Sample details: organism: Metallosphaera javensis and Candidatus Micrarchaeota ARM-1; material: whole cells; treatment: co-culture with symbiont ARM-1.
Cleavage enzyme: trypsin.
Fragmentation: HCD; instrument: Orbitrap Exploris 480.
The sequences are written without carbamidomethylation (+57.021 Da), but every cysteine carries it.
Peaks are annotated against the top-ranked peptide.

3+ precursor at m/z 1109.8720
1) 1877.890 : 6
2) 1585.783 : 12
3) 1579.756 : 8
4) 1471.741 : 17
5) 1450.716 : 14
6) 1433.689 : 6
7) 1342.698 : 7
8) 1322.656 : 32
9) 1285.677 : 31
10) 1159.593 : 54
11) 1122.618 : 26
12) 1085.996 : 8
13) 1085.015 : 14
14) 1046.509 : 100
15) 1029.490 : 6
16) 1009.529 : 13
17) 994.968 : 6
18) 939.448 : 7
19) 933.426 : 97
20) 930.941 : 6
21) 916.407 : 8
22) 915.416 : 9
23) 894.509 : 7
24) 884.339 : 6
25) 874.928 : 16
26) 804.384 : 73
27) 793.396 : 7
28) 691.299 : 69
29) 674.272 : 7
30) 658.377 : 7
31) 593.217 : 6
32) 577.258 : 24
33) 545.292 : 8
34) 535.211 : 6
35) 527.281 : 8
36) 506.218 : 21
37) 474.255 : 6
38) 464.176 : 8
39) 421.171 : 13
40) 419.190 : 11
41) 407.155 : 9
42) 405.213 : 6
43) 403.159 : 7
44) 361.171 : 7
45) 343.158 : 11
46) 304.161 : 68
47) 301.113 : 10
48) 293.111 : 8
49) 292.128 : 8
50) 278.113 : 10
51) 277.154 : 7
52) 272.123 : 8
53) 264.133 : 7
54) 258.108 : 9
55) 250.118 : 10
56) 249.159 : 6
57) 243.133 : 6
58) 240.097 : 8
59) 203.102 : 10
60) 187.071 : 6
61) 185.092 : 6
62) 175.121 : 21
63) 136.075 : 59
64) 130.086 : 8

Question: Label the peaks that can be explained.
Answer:
136.075 → Imm-Y
175.121 → y1
185.092 → b2-H2O
187.071 → GE internal
203.102 → b2
240.097 → EQ-H2O internal
243.133 → LE internal
249.159 → LY-CO internal
250.118 → NY-CO internal
258.108 → EQ internal
264.133 → QY-CO internal
272.123 → b3-H2O
277.154 → LY internal
278.113 → NY internal
292.128 → QY internal
293.111 → YE internal
301.113 → GEN internal
304.161 → y2
343.158 → b4-H2O
361.171 → b4
403.159 → YEQ-H2O internal
405.213 → QYL internal
407.155 → ENY internal
419.190 → y3
421.171 → YEQ internal
464.176 → YGEN internal
474.255 → b5
506.218 → y4
527.281 → b6-H2O
535.211 → NYEQ internal
545.292 → b6
577.258 → y5
658.377 → b7
674.272 → y6-NH3
691.299 → y6
793.396 → b15^2+
804.384 → y7
874.928 → b16^2+
894.509 → b9
915.416 → y8-H2O
916.407 → y8-NH3
930.941 → b17-NH3^2+
933.426 → y8
939.448 → b17^2+
994.968 → b18-NH3^2+
1009.529 → b10
1029.490 → y9-NH3
1046.509 → y9
1085.015 → b19^2+
1122.618 → b11
1159.593 → y10
1285.677 → b12
1322.656 → y11
1342.698 → b13
1433.689 → y12-NH3
1450.716 → y12
1471.741 → b14
1579.756 → y13
1585.783 → b15
1877.890 → b17

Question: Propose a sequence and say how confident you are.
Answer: TTSALALVHDLYGENYEQYLLELNASDER (high, 99%)

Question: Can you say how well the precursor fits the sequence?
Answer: Theoretical m/z 1109.8720; mass error 0.0 ppm.

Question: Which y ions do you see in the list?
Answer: y1, y2, y3, y4, y5, y6, y7, y8, y9, y10, y11, y12 and y13.

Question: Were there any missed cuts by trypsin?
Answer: No, none.

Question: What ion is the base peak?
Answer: That's y9 at m/z 1046.509, in other words the last 9 residues (LELNASDER), charge 1+.